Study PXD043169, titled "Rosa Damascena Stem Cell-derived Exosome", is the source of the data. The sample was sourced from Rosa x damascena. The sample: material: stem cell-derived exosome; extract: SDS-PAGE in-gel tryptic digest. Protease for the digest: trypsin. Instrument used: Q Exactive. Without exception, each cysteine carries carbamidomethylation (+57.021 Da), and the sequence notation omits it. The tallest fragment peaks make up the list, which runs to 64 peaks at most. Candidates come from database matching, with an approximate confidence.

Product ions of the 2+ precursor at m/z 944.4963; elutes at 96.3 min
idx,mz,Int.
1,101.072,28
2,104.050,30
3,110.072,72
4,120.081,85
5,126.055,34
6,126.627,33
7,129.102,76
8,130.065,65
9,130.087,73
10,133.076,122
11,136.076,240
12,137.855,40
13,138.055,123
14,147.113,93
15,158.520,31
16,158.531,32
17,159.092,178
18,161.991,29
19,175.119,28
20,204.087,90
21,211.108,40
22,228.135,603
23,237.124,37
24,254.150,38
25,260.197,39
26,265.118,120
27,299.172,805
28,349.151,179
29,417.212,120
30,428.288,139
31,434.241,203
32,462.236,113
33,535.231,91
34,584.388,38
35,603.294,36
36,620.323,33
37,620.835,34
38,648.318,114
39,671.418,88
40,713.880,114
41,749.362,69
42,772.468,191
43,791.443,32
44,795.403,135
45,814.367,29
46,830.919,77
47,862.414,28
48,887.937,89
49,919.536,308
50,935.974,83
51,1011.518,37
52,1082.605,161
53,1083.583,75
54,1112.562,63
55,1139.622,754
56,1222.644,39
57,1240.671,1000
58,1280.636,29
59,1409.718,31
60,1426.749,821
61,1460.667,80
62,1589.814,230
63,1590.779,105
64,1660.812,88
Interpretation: INAYWTGYFTSRPALK - confident
Elemental formula: C90H130N22O23
Calculated monoisotopic mass: 1886.9679 Da
Precursor error: +5.4 ppm
Share of listed intensity explained: 81%
Bond coverage: 14 of 15
Source protein: alpha-mannosidase (RchiOBHm_Chr2g0176481, A0A2P6S6P6)
Location: 353-368
Neutral mass: 1886.978 Da
Residues whose order the peaks leave open: P13-A14
Annotated peaks:
1240.671: y11
1426.749: y12
299.172: b3
1139.622: y10
228.135: b2
919.536: y8
136.076: Y immonium
1589.814: y13
434.241: a4
772.468: y7
349.151: internal NAY
159.092: W immonium
1082.605: y9
428.288: y4
795.403: y13(2+)
713.880: y12(2+)
648.318: b5
462.236: b4
147.113: y1
535.231: internal NAYW
887.937: y15(2+)
671.418: y6
120.081: F immonium
935.974: parent-NH3(2+)
830.919: y14(2+)
129.102: y1-H2O
130.087: y1-NH3
749.362: b6
211.108: b2-NH3
260.197: y2
1222.644: y11-H2O
584.388: y5
620.835: y11(2+)
620.323: a5
1409.718: y12-NH3